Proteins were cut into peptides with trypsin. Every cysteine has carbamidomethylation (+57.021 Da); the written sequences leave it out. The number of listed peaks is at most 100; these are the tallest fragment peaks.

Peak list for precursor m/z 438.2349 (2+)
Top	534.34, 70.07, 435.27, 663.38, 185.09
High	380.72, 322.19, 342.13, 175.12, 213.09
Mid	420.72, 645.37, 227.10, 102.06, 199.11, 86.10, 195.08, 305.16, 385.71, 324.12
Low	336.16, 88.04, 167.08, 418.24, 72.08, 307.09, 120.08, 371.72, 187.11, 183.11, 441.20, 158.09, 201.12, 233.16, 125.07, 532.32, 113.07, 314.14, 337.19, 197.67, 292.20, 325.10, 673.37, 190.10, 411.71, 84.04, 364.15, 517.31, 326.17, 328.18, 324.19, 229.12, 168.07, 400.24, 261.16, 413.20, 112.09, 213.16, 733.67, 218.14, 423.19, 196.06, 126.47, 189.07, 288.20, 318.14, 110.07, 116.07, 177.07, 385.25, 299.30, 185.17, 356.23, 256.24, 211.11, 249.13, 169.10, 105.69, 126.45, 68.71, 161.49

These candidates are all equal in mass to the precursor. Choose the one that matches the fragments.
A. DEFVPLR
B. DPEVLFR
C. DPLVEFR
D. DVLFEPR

Option B, DPEVLFR. Matched b and y ion counts: 4 for A, 9 for B, 6 for C and 3 for D.

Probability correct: 99%
Labelled peaks: imm P = 70.07, imm V = 72.08, imm E-H2O = 84.04, imm L/I = 86.10, a1 = 88.04, imm E = 102.06, imm R-NH3 = 112.09, imm F = 120.08, y1-NH3 = 158.09, y1 = 175.12, a2 = 185.09, int. VL-CO = 185.17, b2-H2O = 195.08, int. PE-CO = 199.11, int. EV-CO = 201.12, int. EV-H2O = 211.11, b2 = 213.09, int. VL = 213.16, int. PE = 227.10, int. EV = 229.12, int. LF-CO = 233.16, int. LF = 261.16, y2-NH3 = 305.16, a3 = 314.14, y2 = 322.19, b3-H2O = 324.12, int. PEV = 326.17, b3 = 342.13, y6-H2O(2+) = 371.72, y6(2+) = 380.72, a4 = 413.20, y3-NH3 = 418.24, b4-H2O = 423.19, y3 = 435.27, b4 = 441.20, y4-NH3 = 517.31, y4 = 534.34, y5-H2O = 645.37, y5 = 663.38